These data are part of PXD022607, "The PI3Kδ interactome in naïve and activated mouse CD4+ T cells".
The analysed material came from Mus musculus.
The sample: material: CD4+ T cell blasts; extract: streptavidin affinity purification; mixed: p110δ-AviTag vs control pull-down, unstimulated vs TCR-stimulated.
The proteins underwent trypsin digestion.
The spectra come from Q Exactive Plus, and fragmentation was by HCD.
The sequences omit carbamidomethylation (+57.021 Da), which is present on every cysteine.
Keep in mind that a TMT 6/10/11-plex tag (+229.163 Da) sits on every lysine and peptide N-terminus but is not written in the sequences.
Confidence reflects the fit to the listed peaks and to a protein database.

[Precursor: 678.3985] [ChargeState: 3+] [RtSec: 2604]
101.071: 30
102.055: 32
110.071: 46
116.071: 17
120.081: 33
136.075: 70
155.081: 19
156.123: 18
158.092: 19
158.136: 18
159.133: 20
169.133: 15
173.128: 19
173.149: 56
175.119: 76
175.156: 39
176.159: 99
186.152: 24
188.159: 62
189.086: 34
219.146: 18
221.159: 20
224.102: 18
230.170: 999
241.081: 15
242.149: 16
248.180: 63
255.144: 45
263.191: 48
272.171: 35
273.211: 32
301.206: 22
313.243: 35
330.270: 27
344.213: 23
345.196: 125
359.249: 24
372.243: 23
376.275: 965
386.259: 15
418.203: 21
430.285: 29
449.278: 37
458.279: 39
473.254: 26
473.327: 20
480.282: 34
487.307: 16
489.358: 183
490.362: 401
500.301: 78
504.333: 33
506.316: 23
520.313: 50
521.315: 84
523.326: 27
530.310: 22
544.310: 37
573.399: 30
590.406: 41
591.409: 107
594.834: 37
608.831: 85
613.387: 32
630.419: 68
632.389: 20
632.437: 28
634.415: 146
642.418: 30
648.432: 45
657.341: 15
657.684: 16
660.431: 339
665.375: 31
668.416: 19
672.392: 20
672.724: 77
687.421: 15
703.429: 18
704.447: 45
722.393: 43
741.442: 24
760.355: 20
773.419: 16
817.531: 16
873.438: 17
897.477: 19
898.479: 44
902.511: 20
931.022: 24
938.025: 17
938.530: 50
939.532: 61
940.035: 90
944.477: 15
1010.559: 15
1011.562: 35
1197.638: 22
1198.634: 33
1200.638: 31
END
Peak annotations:
ion	m/z
y1	376.275
y2	489.358
y3	590.406
y4	704.447
y5	817.531
b1	344.213
b2	473.254
b4^2+	480.282
b5^2+	544.310
b6^2+	608.831
b7^2+	665.375
b8^2+	722.393
y1-NH3	359.249
y4-NH3	687.421
b6-H2O	1198.634
precursor-H2O^3+	672.392
precursor-NH3^3+	672.724
imm Q	101.071
imm E	102.055
intact tag	230.170
Candidate peptides:
1. NEKEQELNTLK: 0.99
Calculated mass: 2032.1773 Da
Precursor mass error: -1.8 ppm
Cleavages seen: 9 of 10
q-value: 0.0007
Neutral mass: 2032.174 Da
Order not fixed by the main ion series: K3-E4